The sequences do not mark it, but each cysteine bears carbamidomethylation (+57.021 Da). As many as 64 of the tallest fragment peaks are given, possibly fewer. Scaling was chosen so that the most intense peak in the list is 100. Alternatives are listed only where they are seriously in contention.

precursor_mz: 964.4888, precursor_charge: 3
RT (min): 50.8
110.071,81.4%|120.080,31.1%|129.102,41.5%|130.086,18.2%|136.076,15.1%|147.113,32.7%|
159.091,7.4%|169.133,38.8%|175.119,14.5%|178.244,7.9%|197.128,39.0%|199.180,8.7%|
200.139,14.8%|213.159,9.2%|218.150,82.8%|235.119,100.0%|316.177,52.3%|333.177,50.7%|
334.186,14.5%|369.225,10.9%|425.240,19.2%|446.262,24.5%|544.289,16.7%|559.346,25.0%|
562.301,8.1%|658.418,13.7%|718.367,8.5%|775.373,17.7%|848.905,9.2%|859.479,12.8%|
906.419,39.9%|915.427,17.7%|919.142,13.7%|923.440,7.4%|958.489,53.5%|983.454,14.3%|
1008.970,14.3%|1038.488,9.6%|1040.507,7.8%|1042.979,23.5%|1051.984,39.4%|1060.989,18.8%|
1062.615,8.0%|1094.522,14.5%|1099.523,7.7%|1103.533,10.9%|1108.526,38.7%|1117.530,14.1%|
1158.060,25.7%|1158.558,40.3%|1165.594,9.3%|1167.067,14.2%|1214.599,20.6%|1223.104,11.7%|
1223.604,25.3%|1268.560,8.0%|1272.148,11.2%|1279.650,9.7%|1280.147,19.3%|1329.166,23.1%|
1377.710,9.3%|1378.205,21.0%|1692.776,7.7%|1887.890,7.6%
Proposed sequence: HPVIDYQAGSLRDDFDFGSLVLIDAK [uncertain, 50%] or HPVIDYQAGSIRDDFDFGSLVLIDAK [uncertain, 50%]
Mass alone cannot separate the I and L versions.
Precursor neutral mass: 2890.445 Da
Matched peaks for the leading candidate: 235.119 is b(2); 218.150 is y(2); 110.071 is H immonium; 958.489 is prec-H2O+++; 316.177 is b(3)-H2O; 333.177 is y(3); 129.102 is y(1)-H2O; 1158.558 is b(21)-NH3++; 906.419 is b(16)-H2O++; 1051.984 is b(19)-H2O++; 197.128 is PV internal; 169.133 is PV-CO internal; 1108.526 is b(20)-H2O++; 147.113 is y(1); 120.080 is F immonium; 1158.060 is b(21)-H2O++; 1223.604 is b(22)++; 559.346 is y(5); 446.262 is y(4); 1329.166 is y(24)++; 1378.205 is y(25)++ 13C; 1214.599 is b(22)-H2O++; 1280.147 is b(23)++; 425.240 is PVID internal; 1060.989 is b(19)++; 130.086 is y(1)-NH3; 915.427 is b(16)++; 775.373 is b(14)-H2O++; 544.289 is b(5)-H2O; 136.076 is Y immonium; 200.139 is y(2)-H2O; 334.186 is b(3); 1008.970 is b(18)-NH3++; 1167.067 is b(21)++; 1117.530 is b(20)++; 658.418 is y(6); 1223.104 is y(22)++; 1279.650 is y(23)++; 1377.710 is y(25)++; 1165.594 is y(21)++; 213.159 is VI internal; 848.905 is b(15)-H2O++; 562.301 is b(5); 1062.615 is y(10)

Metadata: Taxon: Prevotella intermedia ATCC 25611 = DSM 20706. Experimental condition: strain: ATCC 25611; medium: brain-heart infusion and tryptic soy broth with hemin, vitamin K and cysteine; time: 24 h growth. Enzymatic digestion was performed using trypsin. Spectrometer: Orbitrap Fusion Lumos.